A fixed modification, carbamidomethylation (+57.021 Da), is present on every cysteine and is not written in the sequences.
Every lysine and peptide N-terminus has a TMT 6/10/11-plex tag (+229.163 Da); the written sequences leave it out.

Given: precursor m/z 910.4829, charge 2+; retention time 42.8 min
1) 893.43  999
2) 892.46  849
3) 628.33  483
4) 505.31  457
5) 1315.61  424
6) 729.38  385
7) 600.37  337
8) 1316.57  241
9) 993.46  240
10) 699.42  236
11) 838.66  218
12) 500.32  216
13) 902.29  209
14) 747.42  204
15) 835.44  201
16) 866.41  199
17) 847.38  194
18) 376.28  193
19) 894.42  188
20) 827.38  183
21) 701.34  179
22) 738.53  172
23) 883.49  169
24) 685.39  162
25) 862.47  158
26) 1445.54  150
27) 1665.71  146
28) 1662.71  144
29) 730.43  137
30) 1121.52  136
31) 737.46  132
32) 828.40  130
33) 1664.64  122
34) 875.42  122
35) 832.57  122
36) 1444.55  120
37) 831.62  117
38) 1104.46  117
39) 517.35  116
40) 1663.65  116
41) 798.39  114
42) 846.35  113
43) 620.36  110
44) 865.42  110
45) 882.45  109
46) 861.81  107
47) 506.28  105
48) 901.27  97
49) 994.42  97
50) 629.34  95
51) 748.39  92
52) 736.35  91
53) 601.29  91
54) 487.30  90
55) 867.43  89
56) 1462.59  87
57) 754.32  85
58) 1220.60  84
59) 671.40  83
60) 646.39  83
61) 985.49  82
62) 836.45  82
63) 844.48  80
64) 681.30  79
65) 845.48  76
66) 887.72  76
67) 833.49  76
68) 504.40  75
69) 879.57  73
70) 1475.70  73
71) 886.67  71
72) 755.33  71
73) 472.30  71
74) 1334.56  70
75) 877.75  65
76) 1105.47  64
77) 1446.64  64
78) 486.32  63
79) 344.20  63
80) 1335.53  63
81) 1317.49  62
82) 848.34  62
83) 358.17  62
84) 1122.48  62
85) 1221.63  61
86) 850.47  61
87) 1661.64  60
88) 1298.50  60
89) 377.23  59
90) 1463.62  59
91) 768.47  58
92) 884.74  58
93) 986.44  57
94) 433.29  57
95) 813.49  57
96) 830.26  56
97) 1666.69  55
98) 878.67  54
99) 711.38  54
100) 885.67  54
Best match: QQNVQSASQDEK
Certainty: firm, 99%
Alternative assignments: none
Mods: only the fixed ones
Precursor error: +1.9 ppm
Explained intensity: 31%
Cleavages seen: 10 of 11
From protein: WASH complex subunit 4 (WASHC4, Q2M389)
Protein positions: 1090-1101
Taxon: Homo sapiens
Observed mass: 1818.951 Da
Residues the ladder does not order: S6-A7
Fragment ions:
376.28  y1+
505.31  y2+
620.36  y3+
748.39  y4+
835.44  y5+
993.46  y7+
1121.52  y8+
1220.60  y9+
1334.56  y10+
1462.59  y11+
486.32  b2+
600.37  b3+
699.42  b4+
827.38  b5+
985.49  b7+
1315.61  b10+
1444.55  b11+
487.30  y2-H2O+
681.30  b4-H2O+
671.40  a4+
377.23  y1+ isotope
506.28  y2+ isotope
601.29  b3+ isotope
836.45  y5+ isotope
986.44  b7+ isotope
994.42  y7+ isotope
1122.48  y8+ isotope
1221.63  y9+ isotope
1316.57  b10+ isotope
1335.53  y10+ isotope
1463.62  y11+ isotope

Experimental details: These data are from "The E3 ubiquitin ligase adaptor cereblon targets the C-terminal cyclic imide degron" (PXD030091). The study covers Homo sapiens and Bos taurus. Sample details: strain: HEK293T; material: cells. Protein cleavage by trypsin. Precursors were fragmented using CID; instrument: Orbitrap Fusion Lumos. Expect fragment mass errors of up to 0.5 m/z.